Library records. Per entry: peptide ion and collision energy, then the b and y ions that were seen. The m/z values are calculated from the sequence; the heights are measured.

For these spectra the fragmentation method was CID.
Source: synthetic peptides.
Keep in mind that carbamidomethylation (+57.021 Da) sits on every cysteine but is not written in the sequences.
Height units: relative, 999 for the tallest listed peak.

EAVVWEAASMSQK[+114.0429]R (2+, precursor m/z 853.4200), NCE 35
(300.155,110) b3
(399.224,80) b4
(417.257,150) y2
(496.751,40) y8^2
(545.315,190) y3
(561.272,10) y9^2
(585.303,130) b5
(632.347,999) y4
(654.312,210) y10^2
(703.846,480) y11^2
(714.346,190) b6
(753.380,170) y12^2
(763.388,460) y5
(766.364,10) b13^2
(785.383,220) b7
(788.899,60) y13^2
(856.420,40) b8
(921.457,699) y7
(943.452,120) b9
(992.494,739) y8
(1074.492,60) b10
(1121.537,619) y9
(1161.525,50) b11
(1289.583,70) b12
(1307.616,589) y10
(1406.684,80) y11
(1531.721,90) b13

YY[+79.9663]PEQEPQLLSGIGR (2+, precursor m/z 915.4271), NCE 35
(402.246,70) y4
(407.100,300) b2
(489.278,220) y5
(535.304,10) y10^2
(599.333,20) y11^2
(602.362,110) y6
(633.196,50) b4
(663.854,10) y12^2
(712.381,999) y13^2
(715.446,80) y7
(761.254,80) b5
(833.895,70) y14^2
(843.505,40) y8
(890.297,380) b6
(940.557,659) y9
(987.350,20) b7
(1069.600,220) y10
(1115.408,40) b8
(1197.659,100) y11
(1228.492,70) b9
(1326.701,20) y12
(1341.576,140) b10
(1423.754,619) y13
(1428.608,30) b11
(1598.714,60) b13
(1655.735,10) b14

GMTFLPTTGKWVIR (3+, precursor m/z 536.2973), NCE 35
(189.069,53) b2
(287.179,26) y4^2
(290.117,53) b3
(517.771,237) b10^2
(529.311,473) y9^2
(573.351,53) y4
(585.853,368) y10^2
(659.388,552) y11^2
(660.344,79) b12^2
(701.446,53) y5
(709.911,999) y12^2

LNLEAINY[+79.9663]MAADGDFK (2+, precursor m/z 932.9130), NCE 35
(294.181,80) y2
(341.218,70) b3
(409.208,40) y3
(427.689,80) y8^2
(466.230,190) y4
(470.261,100) b4
(541.298,180) b5
(549.204,40) y9^2
(581.257,280) y5
(652.294,320) y6
(654.382,150) b6
(662.768,30) y11^2
(698.286,70) y12^2
(723.331,390) y7
(762.807,130) y13^2
(768.425,110) b7
(819.349,579) y14^2
(854.371,410) y8
(876.371,310) y15^2
(1011.455,180) b8
(1097.401,320) y9
(1142.495,160) b9
(1211.444,999) y10
(1213.532,210) b10
(1284.569,150) b11
(1324.528,589) y11
(1395.565,509) y12
(1399.596,160) b12
(1456.618,20) b13
(1524.608,120) y13
(1571.645,60) b14
(1637.692,30) y14
(1718.713,90) b15

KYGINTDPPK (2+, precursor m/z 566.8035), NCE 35
(244.166,60) y2
(341.218,789) y3
(557.293,10) y5
(792.389,999) b7
(841.441,20) y8
(1004.505,60) y9

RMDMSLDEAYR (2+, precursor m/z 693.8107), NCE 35
(288.149,71) b2
(338.182,14) y2
(403.176,428) b3
(409.219,228) y3
(425.183,14) b7^2
(427.206,29) y7^2
(489.705,14) b8^2
(492.726,29) y8^2
(525.223,14) b9^2
(534.216,43) b4
(538.262,999) y4
(606.755,29) b10^2
(615.760,57) y10^2
(621.248,71) b5
(653.289,100) y5
(734.332,71) b6
(766.373,43) y6
(849.359,970) b7
(853.405,71) y7
(978.402,228) b8
(984.445,642) y8
(1049.439,171) b9
(1099.472,86) y9
(1212.502,143) b10
(1230.513,114) y10

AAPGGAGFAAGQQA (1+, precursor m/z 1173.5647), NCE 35
(545.268,10) y6
(629.304,30) b8
(700.341,40) b9
(749.358,20) y8
(771.378,60) b10
(820.395,10) y9
(828.400,30) b11
(877.416,30) y10
(934.438,10) y11
(956.458,80) b12
(1031.490,999) y12
(1084.517,140) b13

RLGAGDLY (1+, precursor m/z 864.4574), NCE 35
(270.192,10) b2
(398.251,20) b4
(455.272,70) b5
(570.299,999) b6
(683.383,210) b7
(708.356,20) y7

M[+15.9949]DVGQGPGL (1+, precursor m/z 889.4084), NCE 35
(263.070,50) b2
(286.176,150) y3
(343.198,330) y4
(362.138,330) b3
(419.159,110) b4
(471.256,250) y5
(528.278,869) y6
(547.218,999) b5
(604.240,929) b6
(627.346,490) y7
(701.292,70) b7
(742.373,30) y8
(758.314,320) b8

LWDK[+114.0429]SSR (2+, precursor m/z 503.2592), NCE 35
(175.119,60) y1
(262.151,70) y2
(300.171,250) b2
(349.183,130) y3
(353.678,10) y5^2
(372.687,70) b5^2
(415.198,80) b3
(416.203,40) b6^2
(446.717,759) y6^2
(591.321,160) y4
(657.336,60) b4
(706.348,999) y5
(744.367,70) b5
(831.400,30) b6
(892.427,80) y6